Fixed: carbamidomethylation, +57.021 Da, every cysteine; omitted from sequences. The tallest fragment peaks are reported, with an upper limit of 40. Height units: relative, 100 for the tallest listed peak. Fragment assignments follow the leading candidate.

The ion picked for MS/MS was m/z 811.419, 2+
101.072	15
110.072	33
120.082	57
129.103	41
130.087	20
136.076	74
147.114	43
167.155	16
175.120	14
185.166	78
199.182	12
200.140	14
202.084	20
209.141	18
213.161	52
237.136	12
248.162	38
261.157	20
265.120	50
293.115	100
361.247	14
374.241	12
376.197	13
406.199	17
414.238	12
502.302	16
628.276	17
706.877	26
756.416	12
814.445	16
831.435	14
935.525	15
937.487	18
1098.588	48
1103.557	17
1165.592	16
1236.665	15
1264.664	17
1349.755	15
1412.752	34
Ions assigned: {"101.072": "imm. Q", "129.103": "y1-H2O", "130.087": "y1-NH3", "136.076": "imm. Y", "147.114": "y1", "261.157": "y2", "265.120": "a2", "293.115": "b2", "374.241": "y3", "406.199": "b3", "502.302": "y4", "1103.557": "y9"}
Possible identities:
#1 YEILDNQMIQLNK - 0.99
Modified residues: none
Explained intensity: 39%
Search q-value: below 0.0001
Taxon: Candida albicans
Observed mass: 1620.823 Da
Residues whose order the peaks leave open: Y1-E2, D5-I9

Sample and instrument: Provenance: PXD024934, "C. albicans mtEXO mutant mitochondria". Species of origin: Candida albicans. Sample conditions: material: isolated mitochondria; extract: FASP trypsin digest. Digestion protease: trypsin. The instrument was LTQ Orbitrap Elite, and the fragmentation method was HCD.